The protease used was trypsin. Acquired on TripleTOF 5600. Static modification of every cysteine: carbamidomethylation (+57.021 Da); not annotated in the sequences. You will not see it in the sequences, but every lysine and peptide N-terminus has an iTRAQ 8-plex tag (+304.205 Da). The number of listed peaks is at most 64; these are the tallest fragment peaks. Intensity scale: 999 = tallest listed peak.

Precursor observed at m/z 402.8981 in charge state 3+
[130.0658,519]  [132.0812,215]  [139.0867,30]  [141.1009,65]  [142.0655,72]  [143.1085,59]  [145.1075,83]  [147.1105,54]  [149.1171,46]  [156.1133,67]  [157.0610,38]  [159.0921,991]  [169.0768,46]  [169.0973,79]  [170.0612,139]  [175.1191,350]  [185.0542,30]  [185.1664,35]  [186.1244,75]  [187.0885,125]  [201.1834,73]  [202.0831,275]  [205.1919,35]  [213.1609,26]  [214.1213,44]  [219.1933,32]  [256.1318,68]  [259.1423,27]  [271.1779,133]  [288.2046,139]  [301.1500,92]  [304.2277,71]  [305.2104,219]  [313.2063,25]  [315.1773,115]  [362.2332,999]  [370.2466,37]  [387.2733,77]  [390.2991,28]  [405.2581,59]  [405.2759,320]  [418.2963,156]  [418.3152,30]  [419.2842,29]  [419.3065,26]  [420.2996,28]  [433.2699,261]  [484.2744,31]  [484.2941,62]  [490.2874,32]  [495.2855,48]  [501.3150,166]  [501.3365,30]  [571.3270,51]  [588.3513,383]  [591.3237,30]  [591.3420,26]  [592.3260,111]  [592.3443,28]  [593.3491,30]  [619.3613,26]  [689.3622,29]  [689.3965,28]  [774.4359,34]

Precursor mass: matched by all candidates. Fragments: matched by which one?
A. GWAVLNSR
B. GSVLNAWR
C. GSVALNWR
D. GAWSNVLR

Answer: D (GAWSNVLR). The b and y ion matches total 4 for A, 2 for B, 3 for C and 9 for D.

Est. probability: 99%
Peak labels:
m/z 175.1191: y1 +R
m/z 288.2046: y2 +L
m/z 387.2733: y3 +V
m/z 501.3150: y4 +N
m/z 588.3513: y5 +S
m/z 774.4359: y6 +W
m/z 362.2332: b1 +G
m/z 433.2699: b2 +A
m/z 619.3613: b3 +W
m/z 271.1779: y2-NH3
m/z 370.2466: y3-NH3
m/z 484.2941: y4-NH3
m/z 571.3270: y5-NH3
m/z 405.2759: a2
m/z 185.1664: internal VL-CO
m/z 186.1244: internal NV-CO
m/z 202.0831: internal SN
m/z 213.1609: internal VL
m/z 214.1213: internal NV
m/z 301.1500: internal SNV
m/z 159.0921: imm(W)